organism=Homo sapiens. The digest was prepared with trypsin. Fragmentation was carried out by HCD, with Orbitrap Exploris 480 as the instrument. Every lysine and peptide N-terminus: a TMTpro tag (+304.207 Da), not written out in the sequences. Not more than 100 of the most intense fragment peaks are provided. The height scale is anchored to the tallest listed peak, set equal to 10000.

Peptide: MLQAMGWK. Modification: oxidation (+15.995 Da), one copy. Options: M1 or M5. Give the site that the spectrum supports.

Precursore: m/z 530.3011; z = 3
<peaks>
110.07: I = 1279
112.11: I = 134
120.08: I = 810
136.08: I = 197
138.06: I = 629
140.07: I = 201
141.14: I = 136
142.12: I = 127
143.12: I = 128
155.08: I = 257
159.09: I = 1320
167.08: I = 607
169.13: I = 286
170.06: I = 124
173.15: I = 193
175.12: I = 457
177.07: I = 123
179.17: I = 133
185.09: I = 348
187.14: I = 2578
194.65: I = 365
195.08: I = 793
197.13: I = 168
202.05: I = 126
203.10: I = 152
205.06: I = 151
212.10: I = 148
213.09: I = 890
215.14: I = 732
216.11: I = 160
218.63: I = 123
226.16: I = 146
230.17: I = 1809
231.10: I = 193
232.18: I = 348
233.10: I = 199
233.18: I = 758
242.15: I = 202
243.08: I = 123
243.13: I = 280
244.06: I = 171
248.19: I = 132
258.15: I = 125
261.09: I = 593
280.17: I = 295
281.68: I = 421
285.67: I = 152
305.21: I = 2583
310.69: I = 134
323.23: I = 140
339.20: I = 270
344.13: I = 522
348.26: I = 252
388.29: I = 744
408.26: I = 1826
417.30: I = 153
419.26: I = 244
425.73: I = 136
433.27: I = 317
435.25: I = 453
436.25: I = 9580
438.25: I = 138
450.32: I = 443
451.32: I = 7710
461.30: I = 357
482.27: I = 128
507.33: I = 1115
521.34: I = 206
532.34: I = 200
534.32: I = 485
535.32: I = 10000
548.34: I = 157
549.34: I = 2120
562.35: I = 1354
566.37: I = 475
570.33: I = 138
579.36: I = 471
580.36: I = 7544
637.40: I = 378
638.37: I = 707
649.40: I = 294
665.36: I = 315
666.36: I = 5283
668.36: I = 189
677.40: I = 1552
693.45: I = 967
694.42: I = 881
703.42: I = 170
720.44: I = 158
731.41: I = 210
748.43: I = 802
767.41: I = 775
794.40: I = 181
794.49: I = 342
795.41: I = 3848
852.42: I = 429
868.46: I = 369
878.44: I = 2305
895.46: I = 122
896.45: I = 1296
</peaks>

The modification must be on M5, not on M1, to fit b1 at 436.25, b2 at 549.34 and b4 at 748.43. The modified site is M5, giving MLQAM(+15.99)GWK.

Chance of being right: 0.90
Peak identities: W immonium at 159.09; y1^2 at 226.16; cleaved tag at 305.21; y2-NH3^2 at 310.69; y3-NH3^2 at 339.20; a1 at 408.26; b1 at 436.25; y1 at 451.32; a2 at 521.34; b2 at 549.34; y2 at 637.40; a3 at 649.40; b3 at 677.40; y3 at 694.42; a4 at 720.44; b4-NH3 at 731.41; b4 at 748.43; b5-NH3 at 878.44; b5 at 895.46
Likely co-fragmented peptide: MVMETIEK (3+), giving b2 at 535.32; y2 at 580.36; b3 at 666.36; y3 at 693.45; y4 at 794.49; b4 at 795.41; b5 at 896.45